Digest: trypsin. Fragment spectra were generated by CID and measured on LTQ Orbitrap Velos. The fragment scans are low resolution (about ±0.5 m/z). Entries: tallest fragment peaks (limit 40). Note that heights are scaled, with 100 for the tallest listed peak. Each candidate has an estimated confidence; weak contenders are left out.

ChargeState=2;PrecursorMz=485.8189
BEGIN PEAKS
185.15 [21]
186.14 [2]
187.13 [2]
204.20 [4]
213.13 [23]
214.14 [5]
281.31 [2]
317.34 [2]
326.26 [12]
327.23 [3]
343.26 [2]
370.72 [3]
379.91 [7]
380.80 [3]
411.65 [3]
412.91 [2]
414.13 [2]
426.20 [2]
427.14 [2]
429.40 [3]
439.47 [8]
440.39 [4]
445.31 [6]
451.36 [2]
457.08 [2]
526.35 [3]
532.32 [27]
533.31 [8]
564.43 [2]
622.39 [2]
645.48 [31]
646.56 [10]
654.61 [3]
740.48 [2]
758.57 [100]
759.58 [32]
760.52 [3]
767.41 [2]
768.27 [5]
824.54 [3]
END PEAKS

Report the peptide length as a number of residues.
Residues: 9.

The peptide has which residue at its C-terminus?
The residue is lysine (K).

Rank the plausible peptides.
IVLLSQLGK (confidence 99%)

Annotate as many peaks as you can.
185.15 a2 | 204.20 y2 | 213.13 b2 | 317.34 y3 | 326.26 b3 | 379.91 y7++ | 429.40 y8++ | 439.47 b4 | 445.31 y4 | 526.35 b5 | 532.32 y5 | 533.31 y5 M+1 | 645.48 y6 | 646.56 y6 M+1 | 740.48 y7-H2O | 758.57 y7 | 759.58 y7 M+1 | 767.41 b7 | 824.54 b8

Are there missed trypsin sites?
No site was missed.

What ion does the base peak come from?
For m/z 758.57, the assignment is y7: the last 7 residues (LLSQLGK), charge 1+.

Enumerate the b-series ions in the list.
b2, b3, b4, b5, b7 and b8.